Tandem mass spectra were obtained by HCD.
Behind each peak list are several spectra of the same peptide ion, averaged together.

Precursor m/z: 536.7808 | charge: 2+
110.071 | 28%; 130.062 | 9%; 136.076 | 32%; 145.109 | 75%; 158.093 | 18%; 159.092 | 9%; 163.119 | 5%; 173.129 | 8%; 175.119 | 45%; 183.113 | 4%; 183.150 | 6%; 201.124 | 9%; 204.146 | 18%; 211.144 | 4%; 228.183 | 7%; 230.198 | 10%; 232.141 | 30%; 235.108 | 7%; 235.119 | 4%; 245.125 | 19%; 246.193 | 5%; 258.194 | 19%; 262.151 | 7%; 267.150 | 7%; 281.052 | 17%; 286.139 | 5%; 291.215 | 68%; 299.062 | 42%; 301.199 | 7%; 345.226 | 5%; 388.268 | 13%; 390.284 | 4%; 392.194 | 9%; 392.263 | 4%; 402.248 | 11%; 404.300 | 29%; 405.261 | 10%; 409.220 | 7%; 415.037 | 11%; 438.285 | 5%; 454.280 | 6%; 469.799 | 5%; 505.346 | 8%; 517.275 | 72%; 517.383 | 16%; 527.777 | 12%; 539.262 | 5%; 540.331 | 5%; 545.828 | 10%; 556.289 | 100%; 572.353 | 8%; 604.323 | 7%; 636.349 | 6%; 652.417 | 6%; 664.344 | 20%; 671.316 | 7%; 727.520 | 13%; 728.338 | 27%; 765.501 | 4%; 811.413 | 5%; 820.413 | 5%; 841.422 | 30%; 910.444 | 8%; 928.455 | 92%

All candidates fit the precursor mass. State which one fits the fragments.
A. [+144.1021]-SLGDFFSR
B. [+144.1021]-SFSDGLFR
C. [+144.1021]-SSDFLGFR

A fits best.

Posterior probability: 99%
Peak annotations: 145.109 = whole tag; 158.093 = y1-NH3; 175.119 = y1; 204.146 = a1; 232.141 = b1; 235.108 = FS internal; 245.125 = y2-NH3; 262.151 = y2; 286.139 = LGD internal; 345.226 = b2; 392.194 = y3-NH3; 402.248 = b3; 409.220 = y3; 517.275 = b4; 527.777 = p-H2O 2+; 539.262 = y4-NH3; 556.289 = y4; 636.349 = a5; 664.344 = b5; 671.316 = y5; 728.338 = y6; 811.413 = b6; 841.422 = y7